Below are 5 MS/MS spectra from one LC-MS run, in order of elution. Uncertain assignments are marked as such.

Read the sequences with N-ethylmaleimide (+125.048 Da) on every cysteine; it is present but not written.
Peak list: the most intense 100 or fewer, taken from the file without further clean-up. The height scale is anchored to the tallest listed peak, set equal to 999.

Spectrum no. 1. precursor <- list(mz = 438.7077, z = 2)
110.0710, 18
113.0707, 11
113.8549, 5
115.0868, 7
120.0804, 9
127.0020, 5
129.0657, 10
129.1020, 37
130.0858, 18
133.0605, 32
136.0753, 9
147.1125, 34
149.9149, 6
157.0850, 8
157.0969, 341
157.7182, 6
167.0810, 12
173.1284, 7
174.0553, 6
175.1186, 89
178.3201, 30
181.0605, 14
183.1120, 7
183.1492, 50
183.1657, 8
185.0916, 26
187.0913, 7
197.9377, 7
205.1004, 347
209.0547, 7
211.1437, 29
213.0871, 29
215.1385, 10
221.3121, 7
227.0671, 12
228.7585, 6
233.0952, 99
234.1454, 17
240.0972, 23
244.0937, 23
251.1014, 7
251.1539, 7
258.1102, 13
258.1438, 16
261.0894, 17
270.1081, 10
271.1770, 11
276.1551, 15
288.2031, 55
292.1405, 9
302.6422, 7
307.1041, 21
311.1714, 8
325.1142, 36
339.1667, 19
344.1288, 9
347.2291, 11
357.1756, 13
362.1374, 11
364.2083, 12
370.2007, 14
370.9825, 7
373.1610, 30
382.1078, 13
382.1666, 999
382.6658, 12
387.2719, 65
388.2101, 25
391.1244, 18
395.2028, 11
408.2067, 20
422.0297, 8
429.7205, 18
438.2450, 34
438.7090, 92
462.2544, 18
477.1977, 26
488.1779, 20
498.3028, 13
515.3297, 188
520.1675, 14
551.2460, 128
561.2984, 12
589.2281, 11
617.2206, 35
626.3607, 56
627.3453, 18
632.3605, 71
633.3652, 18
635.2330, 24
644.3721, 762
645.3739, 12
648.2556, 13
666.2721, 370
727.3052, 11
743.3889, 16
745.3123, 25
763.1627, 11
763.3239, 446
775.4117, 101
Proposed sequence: unidentified
Neutral mass: 875.401 Da

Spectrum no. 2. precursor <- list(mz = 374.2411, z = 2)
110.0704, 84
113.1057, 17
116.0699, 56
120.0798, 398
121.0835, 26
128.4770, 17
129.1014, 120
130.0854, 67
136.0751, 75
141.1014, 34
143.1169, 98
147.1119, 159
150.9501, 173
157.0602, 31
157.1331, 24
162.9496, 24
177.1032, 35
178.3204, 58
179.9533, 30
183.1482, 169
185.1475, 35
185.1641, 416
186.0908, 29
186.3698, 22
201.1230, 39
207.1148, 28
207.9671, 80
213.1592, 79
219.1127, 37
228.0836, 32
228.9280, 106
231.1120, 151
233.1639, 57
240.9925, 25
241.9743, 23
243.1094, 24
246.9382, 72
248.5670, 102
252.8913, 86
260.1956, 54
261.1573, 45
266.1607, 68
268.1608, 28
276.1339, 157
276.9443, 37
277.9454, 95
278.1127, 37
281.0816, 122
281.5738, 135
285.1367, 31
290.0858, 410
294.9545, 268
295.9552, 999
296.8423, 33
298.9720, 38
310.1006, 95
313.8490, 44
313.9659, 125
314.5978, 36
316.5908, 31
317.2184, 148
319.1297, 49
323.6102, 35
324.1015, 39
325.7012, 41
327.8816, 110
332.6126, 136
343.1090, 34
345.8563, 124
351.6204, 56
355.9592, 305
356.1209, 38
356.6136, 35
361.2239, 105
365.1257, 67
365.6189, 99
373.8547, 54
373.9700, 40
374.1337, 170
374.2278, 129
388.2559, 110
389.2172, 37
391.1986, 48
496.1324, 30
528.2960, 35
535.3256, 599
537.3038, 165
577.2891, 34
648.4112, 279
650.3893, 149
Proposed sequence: VLFAGLK, 0.85
Molecular formula: C37H62N8O8
Precursor error: -1.9 ppm
Neutral mass: 746.468 Da
Stretches of unproven order: none
Fragment annotation: immonium F 120.0798; immonium F M+1 121.0835; y1-18 129.1014; y1-17 130.0854; y1 147.1119; a2 185.1641; b2 213.1592; y2 260.1956; y5(2+) 268.1608; int(FAG) 276.1339; y3 317.2184; y4 388.2559; int(LFAG) 389.2172; y5 535.3256; y6 648.4112

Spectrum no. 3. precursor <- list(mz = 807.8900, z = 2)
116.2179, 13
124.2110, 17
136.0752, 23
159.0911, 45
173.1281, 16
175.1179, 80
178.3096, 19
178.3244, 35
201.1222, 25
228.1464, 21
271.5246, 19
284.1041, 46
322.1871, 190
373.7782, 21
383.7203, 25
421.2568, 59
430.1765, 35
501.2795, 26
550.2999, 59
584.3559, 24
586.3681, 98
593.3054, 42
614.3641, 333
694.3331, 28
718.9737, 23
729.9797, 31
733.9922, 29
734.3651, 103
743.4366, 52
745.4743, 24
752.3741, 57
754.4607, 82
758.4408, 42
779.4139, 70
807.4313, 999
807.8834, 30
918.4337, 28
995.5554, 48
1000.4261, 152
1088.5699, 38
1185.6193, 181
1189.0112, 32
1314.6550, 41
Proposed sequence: WNEPSNEDILLER, 0.90
Molecular formula: C70H107N19O25
Precursor error: -1.9 ppm
Neutral mass: 1613.765 Da
Stretches of unproven order: W1-N2, S5-E7, D8-E12
Fragment annotation: immonium W 159.0911; y1 175.1179; b2-17 284.1041; b3 430.1765; y10(2+) 593.3054; y6 758.4408; y9 1088.5699; y10 1185.6193; y11 1314.6550

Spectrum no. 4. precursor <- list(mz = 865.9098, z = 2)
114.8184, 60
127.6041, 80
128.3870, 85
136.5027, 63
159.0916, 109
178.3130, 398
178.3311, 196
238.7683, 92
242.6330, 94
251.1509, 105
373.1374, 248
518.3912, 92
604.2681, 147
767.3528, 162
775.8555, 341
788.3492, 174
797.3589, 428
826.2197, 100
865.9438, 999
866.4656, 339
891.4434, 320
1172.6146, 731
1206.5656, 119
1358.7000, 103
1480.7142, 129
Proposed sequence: ENEWPLAGAGAATMGAGK, 0.60
Neutral mass: 1729.805 Da
Fragment annotation: immonium W 159.0916; b3 373.1374; y11 891.4434; y14 1172.6146; y15 1358.7000

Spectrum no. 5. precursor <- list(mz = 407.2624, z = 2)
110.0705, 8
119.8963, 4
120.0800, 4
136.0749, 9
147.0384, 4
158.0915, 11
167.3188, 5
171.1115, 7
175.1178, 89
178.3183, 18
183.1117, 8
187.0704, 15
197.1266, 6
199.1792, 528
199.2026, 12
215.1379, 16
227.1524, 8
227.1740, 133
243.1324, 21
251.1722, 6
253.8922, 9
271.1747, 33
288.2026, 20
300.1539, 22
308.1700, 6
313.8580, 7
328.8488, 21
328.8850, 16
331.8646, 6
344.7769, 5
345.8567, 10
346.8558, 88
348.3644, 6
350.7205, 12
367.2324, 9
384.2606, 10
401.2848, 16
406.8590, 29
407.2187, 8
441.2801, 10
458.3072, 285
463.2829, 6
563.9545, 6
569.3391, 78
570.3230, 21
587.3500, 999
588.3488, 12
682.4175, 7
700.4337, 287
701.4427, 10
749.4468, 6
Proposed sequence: LLEGLLR, 0.50; or LLEGILR, 0.50
Neutral mass: 812.510 Da
Fragment annotation, assuming the first: y1-17 158.0915; int(GL) 171.1115; y1 175.1178; int(EG) 187.0704; a2 199.1792; int(LE-28) 215.1379; b2 227.1740; int(LE) 243.1324; y2-17 271.1747; y2 288.2026; int(LEG) 300.1539; y6(2+) 350.7205; y3-17 384.2606; y3 401.2848; y4-17 441.2801; y4 458.3072; y5-18 569.3391; y5-17 570.3230; y5 587.3500; y5 M+1 588.3488; y6-18 682.4175; y6 700.4337; y6 M+1 701.4427

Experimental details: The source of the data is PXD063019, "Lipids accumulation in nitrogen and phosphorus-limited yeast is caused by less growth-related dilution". Organisms in this study: Yarrowia lipolytica and Rhodotorula toruloides. For digestion, trypsin was used. Fragmented by HCD.